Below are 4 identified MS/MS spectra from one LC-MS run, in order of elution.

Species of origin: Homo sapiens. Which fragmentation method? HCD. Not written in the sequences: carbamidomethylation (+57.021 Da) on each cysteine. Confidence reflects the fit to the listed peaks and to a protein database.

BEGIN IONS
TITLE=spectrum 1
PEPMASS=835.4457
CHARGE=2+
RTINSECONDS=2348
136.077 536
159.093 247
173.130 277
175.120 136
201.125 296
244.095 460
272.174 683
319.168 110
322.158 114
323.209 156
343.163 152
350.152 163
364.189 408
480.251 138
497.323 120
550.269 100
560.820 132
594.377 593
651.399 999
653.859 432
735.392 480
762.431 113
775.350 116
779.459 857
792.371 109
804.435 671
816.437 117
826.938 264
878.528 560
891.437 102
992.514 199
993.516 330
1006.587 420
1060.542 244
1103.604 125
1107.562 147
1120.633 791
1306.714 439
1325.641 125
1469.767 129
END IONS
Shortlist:
1. SLYWNQVQGPPKPR - 99%
Mods: none | Calculated mass: 1668.8736 Da | Matched intensity: 79% | Backbone bonds with an ion: 11 of 13 | Order not fixed by the main ion series: S1-L2, P11-K12
Assigned peaks:
y1	175.12
y2	272.17
y4	497.32
y5	594.38
y6	651.40
y7	779.46
y8	878.53
y9	1006.59
y10	1120.63
y10 2+	560.82
y11	1306.71
y11 2+	653.86
y12	1469.77
y12 2+	735.39
b2	201.13
b3	364.19
b4	550.27
b6	792.37
b7	891.44
y7-NH3	762.43
y10-NH3	1103.60
b6-NH3	775.35
a2	173.13
precursor-NH3 2+	826.94
internal YW-CO	322.16
internal PPK	323.21
internal YW	350.15
imm(Y)	136.08
imm(W)	159.09

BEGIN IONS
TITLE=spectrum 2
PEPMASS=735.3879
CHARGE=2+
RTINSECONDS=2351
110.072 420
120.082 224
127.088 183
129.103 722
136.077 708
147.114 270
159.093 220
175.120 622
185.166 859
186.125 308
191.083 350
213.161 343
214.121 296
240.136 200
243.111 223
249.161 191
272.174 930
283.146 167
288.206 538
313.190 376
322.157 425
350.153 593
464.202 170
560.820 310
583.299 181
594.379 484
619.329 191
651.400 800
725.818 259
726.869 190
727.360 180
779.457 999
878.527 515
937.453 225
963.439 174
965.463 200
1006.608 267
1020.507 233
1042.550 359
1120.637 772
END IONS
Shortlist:
1. YWNQVQGPPKPR - 99%
Mods: none | Calculated mass: 1468.7575 Da | Matched intensity: 51% | Backbone bonds with an ion: 8 of 11 | Order not fixed by the main ion series: Y1-W2, P8-K10
Assigned peaks:
y1	175.12
y2	272.17
y5	594.38
y6	651.40
y7	779.46
y8	878.53
y10	1120.64
y10 2+	560.82
b2	350.15
b3	464.20
a2	322.16
precursor-NH3 2+	726.87
internal NQ	243.11
imm(Y)	136.08
imm(W)	159.09

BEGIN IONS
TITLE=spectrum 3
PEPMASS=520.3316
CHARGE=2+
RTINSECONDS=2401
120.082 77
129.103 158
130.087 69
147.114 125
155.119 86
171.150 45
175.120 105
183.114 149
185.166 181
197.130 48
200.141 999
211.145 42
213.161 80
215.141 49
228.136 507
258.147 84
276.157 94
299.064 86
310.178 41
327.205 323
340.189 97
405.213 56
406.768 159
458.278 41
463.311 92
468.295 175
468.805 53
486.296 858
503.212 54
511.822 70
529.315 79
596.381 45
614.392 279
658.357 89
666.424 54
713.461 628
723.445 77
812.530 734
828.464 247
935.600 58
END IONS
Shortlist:
1. NLVVKPLEK - 99%
Mods: none | Calculated mass: 1038.6437 Da | Matched intensity: 78% | Backbone bonds with an ion: 7 of 8 | Order not fixed by the main ion series: P6-L7
Assigned peaks:
y1	147.11
y2	276.16
y4	486.30
y5	614.39
y6	713.46
y7	812.53
y7 2+	406.77
y8 2+	463.31
b2	228.14
b3	327.21
y1-H2O	129.10
y1-NH3	130.09
y2-H2O	258.15
y5-H2O	596.38
b3-NH3	310.18
a2	200.14
precursor-NH3 2+	511.82
internal LV-CO	185.17
internal PL	211.15
internal LV	213.16
internal PLE	340.19

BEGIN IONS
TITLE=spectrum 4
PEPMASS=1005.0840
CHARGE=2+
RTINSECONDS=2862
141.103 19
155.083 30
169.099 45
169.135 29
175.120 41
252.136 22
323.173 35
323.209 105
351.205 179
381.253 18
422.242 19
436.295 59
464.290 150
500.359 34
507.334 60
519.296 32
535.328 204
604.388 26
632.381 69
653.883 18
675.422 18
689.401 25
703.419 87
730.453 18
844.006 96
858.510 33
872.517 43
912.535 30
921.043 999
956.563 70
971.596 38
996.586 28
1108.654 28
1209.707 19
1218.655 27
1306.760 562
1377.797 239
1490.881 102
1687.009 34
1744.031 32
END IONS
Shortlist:
1. PAPGPVLAPTHLQTELVLR - 99%
Mods: none | Calculated mass: 2008.1469 Da | Matched intensity: 91% | Backbone bonds with an ion: 14 of 18 | Order not fixed by the main ion series: P5-V6, T14-E15, L16-L18
Assigned peaks:
y1	175.12
y4	500.36
y6	730.45
y7	858.51
y8	971.60
y9	1108.65
y10	1209.71
y11	1306.76
y11 2+	653.88
y12	1377.80
y12 2+	689.40
y13	1490.88
y15	1687.01
y15 2+	844.01
y16	1744.03
y16 2+	872.52
y17 2+	921.04
y18 2+	956.56
b2	169.10
b4	323.17
b6	519.30
b7	632.38
b8	703.42
y17-NH3 2+	912.54
a2	141.10
a7	604.39
a8	675.42
internal PG	155.08
internal PGP	252.14
internal PGPV	351.21
internal PVLA	381.25
internal PGPVL	464.29
internal PGPVLA	535.33